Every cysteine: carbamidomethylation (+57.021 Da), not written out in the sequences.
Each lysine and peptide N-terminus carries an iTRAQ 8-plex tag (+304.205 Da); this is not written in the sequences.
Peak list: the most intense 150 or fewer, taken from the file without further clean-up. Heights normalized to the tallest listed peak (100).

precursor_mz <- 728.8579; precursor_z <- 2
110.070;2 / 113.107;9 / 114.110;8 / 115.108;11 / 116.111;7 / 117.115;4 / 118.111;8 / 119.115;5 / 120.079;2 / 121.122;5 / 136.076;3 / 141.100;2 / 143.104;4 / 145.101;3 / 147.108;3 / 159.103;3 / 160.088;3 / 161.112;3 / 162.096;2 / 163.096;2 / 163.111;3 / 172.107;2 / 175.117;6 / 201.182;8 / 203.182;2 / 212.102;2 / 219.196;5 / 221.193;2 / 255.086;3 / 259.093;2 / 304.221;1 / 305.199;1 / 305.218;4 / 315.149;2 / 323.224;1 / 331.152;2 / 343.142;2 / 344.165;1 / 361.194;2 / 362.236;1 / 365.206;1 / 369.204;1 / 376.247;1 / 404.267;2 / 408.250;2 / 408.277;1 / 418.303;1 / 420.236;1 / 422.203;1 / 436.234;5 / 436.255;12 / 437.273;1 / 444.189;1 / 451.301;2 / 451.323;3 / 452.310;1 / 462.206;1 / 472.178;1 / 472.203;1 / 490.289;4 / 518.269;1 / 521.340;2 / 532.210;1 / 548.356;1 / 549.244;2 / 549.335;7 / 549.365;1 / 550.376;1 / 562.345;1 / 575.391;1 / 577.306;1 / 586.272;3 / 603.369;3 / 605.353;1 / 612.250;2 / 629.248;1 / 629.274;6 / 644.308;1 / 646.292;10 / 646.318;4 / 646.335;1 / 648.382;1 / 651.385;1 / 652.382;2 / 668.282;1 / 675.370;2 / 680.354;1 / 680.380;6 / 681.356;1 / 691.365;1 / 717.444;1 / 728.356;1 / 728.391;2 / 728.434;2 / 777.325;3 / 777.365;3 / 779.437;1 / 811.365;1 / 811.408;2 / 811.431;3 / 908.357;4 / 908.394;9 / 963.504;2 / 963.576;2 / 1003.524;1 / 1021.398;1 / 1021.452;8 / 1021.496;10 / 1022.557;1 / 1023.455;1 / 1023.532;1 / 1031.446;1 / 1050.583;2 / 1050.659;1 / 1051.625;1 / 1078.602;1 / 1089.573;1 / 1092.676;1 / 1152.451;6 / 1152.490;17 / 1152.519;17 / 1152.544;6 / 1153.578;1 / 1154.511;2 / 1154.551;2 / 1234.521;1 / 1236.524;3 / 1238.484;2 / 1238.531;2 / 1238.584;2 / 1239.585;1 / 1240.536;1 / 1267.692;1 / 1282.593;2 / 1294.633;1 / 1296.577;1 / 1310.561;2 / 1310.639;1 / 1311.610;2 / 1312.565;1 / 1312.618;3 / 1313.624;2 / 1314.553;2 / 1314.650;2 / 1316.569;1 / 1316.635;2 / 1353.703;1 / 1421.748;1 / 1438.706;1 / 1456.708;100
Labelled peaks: 175.12 (y1); 549.24 (y5); 646.29 (y6); 777.33 (y7); 908.39 (y8); 1021.45 (y9); 436.26 (b1); 549.34 (b2); 680.38 (b3); 811.41 (b4); 1282.59 (b9); 532.21 (y5-17); 629.27 (y6-17); 408.25 (a1); 521.34 (a2); 652.38 (a3); 1456.71 (parent); 113.11 (reporter ion); 114.11 (reporter ion); 115.11 (reporter ion); 116.11 (reporter ion); 117.12 (reporter ion); 118.11 (reporter ion); 119.12 (reporter ion); 121.12 (reporter ion)
Putative peptide: MLMMPGGMER 99%
Calculated monoisotopic mass: 1455.7013 Da
Precursor error: -0.1 ppm
Observed mass: 1455.701 Da

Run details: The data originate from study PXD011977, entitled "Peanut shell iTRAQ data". Sample from Arachis hypogaea. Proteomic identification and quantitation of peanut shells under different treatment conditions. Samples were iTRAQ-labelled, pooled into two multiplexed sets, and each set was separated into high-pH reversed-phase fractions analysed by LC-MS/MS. Recorded for this sample: run type: fraction series; material: shell; extract: high-pH reversed-phase peptide fraction; itraq channels: mixed treatment conditions. Peptides were produced with trypsin as the protease. Analysis was carried out on TripleTOF 5600.